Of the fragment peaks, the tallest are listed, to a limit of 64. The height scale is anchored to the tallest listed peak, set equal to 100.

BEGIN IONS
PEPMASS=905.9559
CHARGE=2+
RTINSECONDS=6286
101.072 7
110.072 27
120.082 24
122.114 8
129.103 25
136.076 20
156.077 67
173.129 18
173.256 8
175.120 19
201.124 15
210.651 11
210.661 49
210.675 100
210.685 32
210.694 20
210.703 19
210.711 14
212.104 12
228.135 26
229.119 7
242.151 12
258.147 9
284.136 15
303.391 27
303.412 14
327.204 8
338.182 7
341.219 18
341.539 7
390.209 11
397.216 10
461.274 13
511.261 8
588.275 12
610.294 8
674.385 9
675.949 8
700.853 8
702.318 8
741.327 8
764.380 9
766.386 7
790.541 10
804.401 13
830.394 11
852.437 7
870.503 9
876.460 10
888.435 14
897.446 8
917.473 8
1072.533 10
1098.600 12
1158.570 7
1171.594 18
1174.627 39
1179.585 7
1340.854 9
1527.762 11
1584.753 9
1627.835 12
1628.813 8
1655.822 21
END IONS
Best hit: RSQTDLELEVENLGAH (firm, 99%)
PTMs: none | Formula: C75H123N23O29 | Intensity explained: 25% | Protein: Mitochondrial-processing peptidase subunit beta (UQCR-C1, Q9VFF0) | Residues: 97-112 | Organism: Drosophila melanogaster | Neutral mass: 1809.897 Da | Specificity: one end was not made by the enzyme
Peak annotations:
101.072  imm Q
110.072  imm H
156.077  y(1)
242.151  internal LGA
284.136  y(3)
397.216  y(4)
511.261  y(5)
588.275  b(5)
764.380  b(13)++
830.394  b(7)
897.446  prec-NH3++
1072.533  b(9)
1171.594  b(10)
1527.762  b(13)
1627.835  a(15)
1655.822  b(15)

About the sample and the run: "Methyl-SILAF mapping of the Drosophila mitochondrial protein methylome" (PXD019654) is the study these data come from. Sample organism: Drosophila melanogaster. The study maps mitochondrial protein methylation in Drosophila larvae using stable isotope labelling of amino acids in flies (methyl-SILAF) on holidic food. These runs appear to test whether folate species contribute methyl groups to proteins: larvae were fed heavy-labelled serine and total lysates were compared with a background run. The sample was digested using trypsin. MS2 fragmentation method: HCD.